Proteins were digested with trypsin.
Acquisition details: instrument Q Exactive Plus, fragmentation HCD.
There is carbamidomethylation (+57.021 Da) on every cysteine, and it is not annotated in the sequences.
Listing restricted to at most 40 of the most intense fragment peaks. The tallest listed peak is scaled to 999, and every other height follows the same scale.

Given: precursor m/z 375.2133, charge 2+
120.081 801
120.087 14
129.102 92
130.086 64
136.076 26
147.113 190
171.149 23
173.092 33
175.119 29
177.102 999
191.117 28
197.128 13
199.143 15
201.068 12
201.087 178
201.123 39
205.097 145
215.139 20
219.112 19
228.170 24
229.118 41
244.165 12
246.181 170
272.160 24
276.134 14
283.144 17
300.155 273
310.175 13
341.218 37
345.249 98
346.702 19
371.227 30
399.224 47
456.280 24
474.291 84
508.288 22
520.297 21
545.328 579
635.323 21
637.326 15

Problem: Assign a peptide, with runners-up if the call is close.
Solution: GFAEVVK [0.99]

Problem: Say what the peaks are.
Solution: 120.081 (imm(F)) | 129.102 (y(1)-H2O) | 130.086 (y(1)-NH3) | 147.113 (y(1)) | 171.149 (VV-CO internal) | 173.092 (AE-CO internal) | 177.102 (a(2)) | 191.117 (FA-CO internal) | 199.143 (VV internal) | 201.087 (AE internal) | 201.123 (EV-CO internal) | 205.097 (b(2)) | 219.112 (FA internal) | 228.170 (y(2)-H2O) | 229.118 (EV internal) | 246.181 (y(2)) | 276.134 (b(3)) | 300.155 (AEV internal) | 345.249 (y(3)) | 346.702 (y(6)^2+) | 399.224 (AEVV internal) | 456.280 (y(4)-H2O) | 474.291 (y(4)) | 545.328 (y(5))